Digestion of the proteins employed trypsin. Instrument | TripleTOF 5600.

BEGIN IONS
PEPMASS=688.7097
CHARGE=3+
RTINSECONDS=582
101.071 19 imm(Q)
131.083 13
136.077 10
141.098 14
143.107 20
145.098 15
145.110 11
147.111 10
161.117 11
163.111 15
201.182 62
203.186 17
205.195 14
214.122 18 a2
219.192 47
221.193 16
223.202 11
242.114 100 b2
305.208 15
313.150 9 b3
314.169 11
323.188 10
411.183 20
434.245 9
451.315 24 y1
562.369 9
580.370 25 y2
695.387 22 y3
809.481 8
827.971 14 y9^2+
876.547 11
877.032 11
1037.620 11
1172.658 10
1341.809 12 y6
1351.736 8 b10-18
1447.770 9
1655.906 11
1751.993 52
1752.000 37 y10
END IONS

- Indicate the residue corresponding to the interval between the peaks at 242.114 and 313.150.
  For a gap of 71.036, the match is alanine (A), with residue mass 71.037.

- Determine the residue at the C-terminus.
  Lysine (K).

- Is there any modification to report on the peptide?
  Yes, the peptide is modified: acetylation on the N-terminus, an iTRAQ 8-plex tag on K9 and an iTRAQ 8-plex tag on K13.

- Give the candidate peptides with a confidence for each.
  (ac)-AQAPPTDTK(itraq8)LDEK(itraq8)
ID confidence: 0.99
Lower-ranked matches: nothing close